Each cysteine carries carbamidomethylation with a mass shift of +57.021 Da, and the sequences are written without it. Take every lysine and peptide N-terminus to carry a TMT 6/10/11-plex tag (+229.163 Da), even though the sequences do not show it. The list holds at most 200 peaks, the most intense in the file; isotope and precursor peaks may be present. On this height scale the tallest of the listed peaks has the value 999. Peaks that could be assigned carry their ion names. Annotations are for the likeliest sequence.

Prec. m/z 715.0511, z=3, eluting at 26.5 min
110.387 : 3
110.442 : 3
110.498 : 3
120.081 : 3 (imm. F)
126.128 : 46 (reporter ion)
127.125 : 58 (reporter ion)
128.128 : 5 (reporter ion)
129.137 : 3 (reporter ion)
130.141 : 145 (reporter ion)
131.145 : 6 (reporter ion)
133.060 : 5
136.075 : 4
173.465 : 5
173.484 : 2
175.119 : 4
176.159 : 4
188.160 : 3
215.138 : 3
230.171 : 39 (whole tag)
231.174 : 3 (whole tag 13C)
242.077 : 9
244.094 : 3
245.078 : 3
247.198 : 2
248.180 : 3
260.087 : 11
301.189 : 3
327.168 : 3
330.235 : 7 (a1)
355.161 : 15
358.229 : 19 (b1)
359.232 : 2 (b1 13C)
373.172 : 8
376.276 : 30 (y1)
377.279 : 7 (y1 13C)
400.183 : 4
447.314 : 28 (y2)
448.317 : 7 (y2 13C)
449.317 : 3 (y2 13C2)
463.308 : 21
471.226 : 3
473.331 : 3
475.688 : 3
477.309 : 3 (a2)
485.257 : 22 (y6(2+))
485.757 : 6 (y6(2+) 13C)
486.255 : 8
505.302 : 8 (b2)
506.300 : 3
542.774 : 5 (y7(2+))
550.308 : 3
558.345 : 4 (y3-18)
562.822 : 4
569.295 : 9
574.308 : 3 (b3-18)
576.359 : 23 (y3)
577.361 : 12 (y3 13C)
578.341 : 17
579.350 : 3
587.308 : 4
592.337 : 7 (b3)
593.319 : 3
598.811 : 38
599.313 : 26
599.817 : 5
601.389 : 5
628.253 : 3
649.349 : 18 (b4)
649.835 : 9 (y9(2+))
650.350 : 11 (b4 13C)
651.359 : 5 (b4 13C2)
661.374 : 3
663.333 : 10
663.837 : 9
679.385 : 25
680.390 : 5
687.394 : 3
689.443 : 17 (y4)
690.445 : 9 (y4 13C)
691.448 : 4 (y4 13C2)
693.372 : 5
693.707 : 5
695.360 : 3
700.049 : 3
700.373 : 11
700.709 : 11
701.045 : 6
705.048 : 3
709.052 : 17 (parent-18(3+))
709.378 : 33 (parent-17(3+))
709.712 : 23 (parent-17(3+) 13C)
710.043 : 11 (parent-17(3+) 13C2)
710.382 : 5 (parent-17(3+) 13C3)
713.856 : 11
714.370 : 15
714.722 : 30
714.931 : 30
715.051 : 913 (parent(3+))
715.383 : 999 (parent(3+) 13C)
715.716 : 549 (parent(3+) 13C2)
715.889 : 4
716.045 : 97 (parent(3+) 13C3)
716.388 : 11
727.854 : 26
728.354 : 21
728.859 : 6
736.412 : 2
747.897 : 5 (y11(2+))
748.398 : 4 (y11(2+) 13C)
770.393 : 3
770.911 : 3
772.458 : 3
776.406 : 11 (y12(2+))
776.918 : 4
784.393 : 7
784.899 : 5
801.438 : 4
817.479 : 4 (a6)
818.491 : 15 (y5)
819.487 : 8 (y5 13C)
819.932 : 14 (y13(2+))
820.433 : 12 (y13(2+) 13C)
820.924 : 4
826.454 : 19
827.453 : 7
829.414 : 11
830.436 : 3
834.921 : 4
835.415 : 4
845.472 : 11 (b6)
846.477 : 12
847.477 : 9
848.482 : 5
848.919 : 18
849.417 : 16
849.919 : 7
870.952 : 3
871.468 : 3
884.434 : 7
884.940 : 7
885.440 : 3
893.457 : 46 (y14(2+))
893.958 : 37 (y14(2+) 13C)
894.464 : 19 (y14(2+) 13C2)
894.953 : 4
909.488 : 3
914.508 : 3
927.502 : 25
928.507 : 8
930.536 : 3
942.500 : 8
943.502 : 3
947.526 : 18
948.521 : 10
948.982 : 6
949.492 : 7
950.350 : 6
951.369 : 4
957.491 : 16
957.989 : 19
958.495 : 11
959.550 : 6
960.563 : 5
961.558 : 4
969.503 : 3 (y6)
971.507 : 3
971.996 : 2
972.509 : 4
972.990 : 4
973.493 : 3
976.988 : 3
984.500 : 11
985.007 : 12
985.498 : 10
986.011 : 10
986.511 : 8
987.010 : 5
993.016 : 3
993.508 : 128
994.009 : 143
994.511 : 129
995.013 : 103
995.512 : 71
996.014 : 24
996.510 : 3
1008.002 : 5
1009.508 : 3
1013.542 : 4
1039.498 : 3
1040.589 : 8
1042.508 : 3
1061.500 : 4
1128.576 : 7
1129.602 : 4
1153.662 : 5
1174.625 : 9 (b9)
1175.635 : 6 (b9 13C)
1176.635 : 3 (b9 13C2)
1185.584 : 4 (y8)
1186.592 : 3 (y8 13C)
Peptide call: QFSGPVLTDEEIEAK with a sodium ion in place of a proton (+21.982 Da) (unlocalised) [90%]
Taxon: Chlamydomonas reinhardtii
Neutral mass: 2142.131 Da

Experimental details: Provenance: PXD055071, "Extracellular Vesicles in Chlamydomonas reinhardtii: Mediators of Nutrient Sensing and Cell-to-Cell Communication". The sample originates from Chlamydomonas reinhardtii. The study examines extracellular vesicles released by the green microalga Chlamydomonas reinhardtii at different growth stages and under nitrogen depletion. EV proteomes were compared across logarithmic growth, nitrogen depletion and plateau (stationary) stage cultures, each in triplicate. Conditions of this sample: material: extracellular vesicles from culture medium. The proteins underwent trypsin digestion. Instrument: Orbitrap Fusion; fragmentation: HCD.